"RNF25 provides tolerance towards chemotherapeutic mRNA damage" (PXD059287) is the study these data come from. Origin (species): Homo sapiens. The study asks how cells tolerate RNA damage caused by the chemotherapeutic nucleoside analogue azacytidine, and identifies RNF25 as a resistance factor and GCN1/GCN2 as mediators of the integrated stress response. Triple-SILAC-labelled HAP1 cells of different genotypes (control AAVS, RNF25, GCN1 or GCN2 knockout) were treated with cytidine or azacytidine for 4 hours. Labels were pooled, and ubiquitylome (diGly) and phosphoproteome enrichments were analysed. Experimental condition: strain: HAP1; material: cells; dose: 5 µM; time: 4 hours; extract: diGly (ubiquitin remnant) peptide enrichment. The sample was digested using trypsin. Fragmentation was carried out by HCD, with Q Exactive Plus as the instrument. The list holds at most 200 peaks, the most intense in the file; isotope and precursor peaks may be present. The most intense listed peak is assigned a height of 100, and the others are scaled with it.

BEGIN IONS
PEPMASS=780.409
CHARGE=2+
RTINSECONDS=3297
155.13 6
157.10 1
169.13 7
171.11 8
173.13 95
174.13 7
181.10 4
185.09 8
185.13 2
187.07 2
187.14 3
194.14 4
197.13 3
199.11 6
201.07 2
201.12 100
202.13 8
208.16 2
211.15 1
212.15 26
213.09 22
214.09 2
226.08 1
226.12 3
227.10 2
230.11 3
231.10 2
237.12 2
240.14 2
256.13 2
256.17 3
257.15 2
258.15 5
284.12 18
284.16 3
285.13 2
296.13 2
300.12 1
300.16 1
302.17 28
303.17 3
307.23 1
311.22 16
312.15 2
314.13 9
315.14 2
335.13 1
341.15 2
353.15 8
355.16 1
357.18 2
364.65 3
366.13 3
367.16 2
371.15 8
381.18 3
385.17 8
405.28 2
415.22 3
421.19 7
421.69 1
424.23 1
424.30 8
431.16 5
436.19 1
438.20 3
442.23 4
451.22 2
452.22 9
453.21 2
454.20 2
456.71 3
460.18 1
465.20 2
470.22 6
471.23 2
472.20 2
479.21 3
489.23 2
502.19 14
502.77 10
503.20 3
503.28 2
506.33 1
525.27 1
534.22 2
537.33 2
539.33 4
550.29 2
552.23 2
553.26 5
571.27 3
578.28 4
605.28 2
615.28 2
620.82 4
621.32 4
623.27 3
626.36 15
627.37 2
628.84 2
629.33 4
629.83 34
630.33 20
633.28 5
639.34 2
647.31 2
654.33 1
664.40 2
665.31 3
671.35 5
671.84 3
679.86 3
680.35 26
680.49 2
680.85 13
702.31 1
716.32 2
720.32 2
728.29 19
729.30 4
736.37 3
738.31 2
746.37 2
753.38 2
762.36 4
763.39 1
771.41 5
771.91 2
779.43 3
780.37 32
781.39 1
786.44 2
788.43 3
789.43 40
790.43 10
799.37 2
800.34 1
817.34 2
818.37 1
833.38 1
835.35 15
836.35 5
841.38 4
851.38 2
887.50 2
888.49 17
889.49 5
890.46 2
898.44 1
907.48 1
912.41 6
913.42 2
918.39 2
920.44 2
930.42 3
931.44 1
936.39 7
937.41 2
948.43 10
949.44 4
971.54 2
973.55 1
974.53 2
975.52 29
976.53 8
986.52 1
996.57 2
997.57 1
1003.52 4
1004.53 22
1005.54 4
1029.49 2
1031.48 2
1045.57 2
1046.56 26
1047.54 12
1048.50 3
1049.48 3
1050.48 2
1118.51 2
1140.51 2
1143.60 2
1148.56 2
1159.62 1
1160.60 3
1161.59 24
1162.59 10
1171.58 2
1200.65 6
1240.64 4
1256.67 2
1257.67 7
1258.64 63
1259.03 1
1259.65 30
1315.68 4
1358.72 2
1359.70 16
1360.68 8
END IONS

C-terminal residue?
Lysine (K)

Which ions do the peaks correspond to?
155.13: y1; 212.15: y2; 311.22: y3; 424.30: y4; 539.33: y5; 626.36: y6; 789.43: y7; 888.49: y8; 975.52: y9; 1046.56: y10; 1161.59: y11; 1258.64: y12; 629.83: y12++; 1359.70: y13; 680.35: y13++; 201.12: b2; 302.17: b3; 194.14: y2-H2O; 1240.64: y12-H2O; 620.82: y12-H2O++; 671.35: y13-H2O++; 671.84: y13-NH3++; 284.16: b3-H2O; 753.38: b8-H2O; 173.13: a2; 771.41: precursor-H2O++; 157.10: internal VG; 171.11: internal TP-CO; 181.10: internal TP-H2O; 185.09: internal PD-CO; 187.07: internal DA; 199.11: internal TP; 213.09: internal PD; 240.14: internal ASV-H2O; 258.15: internal ASV; 284.12: internal PDA; 296.13: internal TPD-H2O; 314.13: internal TPD; 366.13: internal YSD; 371.15: internal PDAS; 385.17: internal TPDA; 415.22: internal SDIV; 465.20: internal VYSD; 470.22: internal PDASV; 479.21: internal YSDI; 633.28: internal PDASVY; 174.13: a2 M+1; 202.13: b2 M+1; 214.09: internal PD M+1; 285.13: internal PDA M+1; 303.17: b3 M+1; 315.14: internal TPD M+1; 471.23: internal PDASV M+1; 621.32: y12-H2O++ M+1; 627.37: y6 M+1; 630.33: y12++ M+1; 680.85: y13++ M+1; 771.91: precursor-H2O++ M+1; 790.43: y7 M+1; 889.49: y8 M+1; 976.53: y9 M+1; 1162.59: y11 M+1; 1259.65: y12 M+1

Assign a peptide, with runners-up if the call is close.
1. TVTPDASVYSDIVGK[Label:13C(6)15N(2)] | 99%

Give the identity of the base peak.
Peak at m/z 201.12, assigned b2: the first 2 residues (TV), charge 1+.

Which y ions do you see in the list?
y1, y2, y3, y4, y5, y6, y7, y8, y9, y10, y11, y12 and y13.

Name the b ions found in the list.
b2 and b3.

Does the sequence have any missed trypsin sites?
No, none.